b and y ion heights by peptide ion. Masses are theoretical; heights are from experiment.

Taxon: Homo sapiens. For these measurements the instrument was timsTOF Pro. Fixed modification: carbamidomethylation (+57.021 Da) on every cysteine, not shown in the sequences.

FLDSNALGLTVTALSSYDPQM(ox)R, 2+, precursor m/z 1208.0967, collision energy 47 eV
> 450.21 27 (y3)
> 547.27 53 (y4)
> 577.26 24 (b5)
> 648.30 52 (b6)
> 662.29 20 (y5)
> 761.38 100 (b7)
> 818.40 57 (b8)
> 825.36 23 (y6)
> 912.39 33 (y7)
> 931.49 19 (b9)
> 999.42 40 (y8)
> 1032.54 45 (b10)
> 1112.50 24 (y9)
> 1131.60 34 (b11)
> 1183.54 43 (y10)
> 1284.59 58 (y11)
> 1303.69 51 (b13)
> 1383.66 9 (y12)
> 1416.77 10 (b14)
> 1484.70 29 (y13)
> 1654.81 24 (y15)

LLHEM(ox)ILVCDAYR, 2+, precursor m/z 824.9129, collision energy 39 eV
> 338.18 60 (y2)
> 364.23 51 (b3)
> 409.22 43 (y3)
> 493.28 69 (b4)
> 524.25 35 (y4)
> 640.31 35 (b5)
> 684.28 43 (y5)
> 753.40 100 (b6)
> 783.35 35 (y6)
> 866.48 32 (b7)
> 896.43 82 (y7)
> 1009.51 47 (y8)
> 1240.61 42 (b10)
> 1311.64 9 (b11)

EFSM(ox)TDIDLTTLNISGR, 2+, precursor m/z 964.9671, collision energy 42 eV
> 232.14 35 (y2)
> 277.12 24 (b2)
> 319.17 95 (y3)
> 364.15 12 (b3)
> 432.26 41 (y4)
> 511.19 19 (b4)
> 546.30 100 (y5)
> 612.23 26 (b5)
> 659.38 56 (y6)
> 727.26 22 (b6)
> 760.43 43 (y7)
> 840.34 21 (b7)
> 861.48 66 (y8)
> 955.37 37 (b8)
> 974.56 8 (y9)
> 1068.46 9 (b9)
> 1089.59 39 (y10)
> 1169.50 7 (b10)
> 1202.67 12 (y11)
> 1317.70 24 (y12)
> 1418.75 16 (y13)
> 1652.82 16 (y15)

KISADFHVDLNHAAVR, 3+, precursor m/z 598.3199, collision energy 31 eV
> 258.14 22 (b5^2)
> 277.16 100 (y5^2)
> 345.22 100 (y3)
> 400.21 98 (b7^2)
> 416.26 54 (y4)
> 507.26 40 (b9^2)
> 515.28 56 (b5)
> 553.32 47 (y5)
> 566.30 87 (y10^2)
> 662.35 11 (b6)
> 667.36 43 (y6)
> 689.35 73 (b12^2)
> 732.87 55 (y13^2)
> 776.39 97 (y14^2)
> 832.93 67 (y15^2)
> 895.47 71 (y8)
> 994.54 66 (y9)

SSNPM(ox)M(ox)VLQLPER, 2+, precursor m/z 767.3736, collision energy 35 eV
> 386.17 37 (b4)
> 401.21 100 (y3)
> 514.30 7 (y4)
> 533.20 44 (b5)
> 642.36 36 (y5)
> 755.44 59 (y6)
> 779.31 28 (b7)
> 854.51 29 (y7)
> 892.39 17 (b8)
> 1001.54 43 (y8)
> 1020.45 30 (b9)
> 1133.53 37 (b10)
> 1245.63 30 (y10)

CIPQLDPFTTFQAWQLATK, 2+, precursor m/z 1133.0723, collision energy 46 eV
> 274.12 52 (b2)
> 319.20 100 (y3)
> 432.28 43 (y4)
> 499.23 32 (b4)
> 560.34 31 (y5)
> 612.32 53 (b5)
> 727.34 74 (b6)
> 746.42 50 (y6)
> 1072.51 33 (b9)
> 1193.63 29 (y10)
> 1519.72 28 (b13)
> 1538.80 13 (y13)
> 1653.83 22 (y14)

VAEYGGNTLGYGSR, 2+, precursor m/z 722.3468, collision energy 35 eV
> 300.16 77 (b3)
> 319.17 100 (y3)
> 463.22 33 (b4)
> 482.24 46 (y4)
> 520.24 37 (b5)
> 539.26 81 (y5)
> 577.26 55 (b6)
> 652.34 18 (y6)
> 691.30 23 (b7)
> 753.39 67 (y7)
> 792.35 23 (b8)
> 867.43 35 (y8)
> 905.44 29 (b9)
> 924.45 26 (y9)
> 981.47 52 (y10)
> 1144.54 39 (y11)
> 1273.58 33 (y12)

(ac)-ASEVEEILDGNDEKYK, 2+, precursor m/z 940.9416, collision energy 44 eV
> 310.18 53 (y2)
> 330.13 87 (b3)
> 429.20 69 (b4)
> 438.27 52 (y3)
> 558.24 79 (b5)
> 567.31 68 (y4)
> 682.34 37 (y5)
> 687.28 99 (b6)
> 800.37 95 (b7)
> 853.41 100 (y7)
> 913.45 58 (b8)
> 968.43 77 (y8)
> 1081.52 54 (y9)
> 1194.60 34 (y10)
> 1323.64 9 (y11)
> 1443.61 20 (b13)
> 1452.69 59 (y12)

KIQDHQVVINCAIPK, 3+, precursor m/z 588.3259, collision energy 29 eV
> 244.17 56 (y2)
> 357.25 32 (y3)
> 370.24 37 (b3)
> 375.70 96 (b6^2)
> 425.23 63 (b7^2)
> 428.29 42 (y4)
> 474.77 100 (b8^2)
> 485.27 49 (b4)
> 588.32 52 (y5)
> 588.33 74 (b10^2)
> 622.33 39 (b5)
> 668.35 57 (b11^2)
> 702.36 7 (y6)
> 703.86 42 (b12^2)
> 750.39 16 (b6)
> 760.41 22 (b13^2)
> 815.44 63 (y7)
> 817.94 36 (y14^2)
> 849.46 35 (b7)
> 914.51 53 (y8)
> 948.53 32 (b8)
> 1013.58 32 (y9)
> 1061.61 7 (b9)
> 1141.64 18 (y10)

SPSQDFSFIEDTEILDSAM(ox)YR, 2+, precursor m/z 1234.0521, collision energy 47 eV
> 400.18 60 (b4)
> 485.22 30 (y3)
> 515.21 54 (b5)
> 556.25 100 (y4)
> 643.29 79 (y5)
> 662.28 73 (b6)
> 749.31 27 (b7)
> 758.31 55 (y6)
> 871.40 71 (y7)
> 896.38 50 (b8)
> 1009.46 14 (b9)
> 1113.52 41 (y9)
> 1138.51 12 (b10)
> 1214.57 26 (y10)
> 1253.53 99 (b11)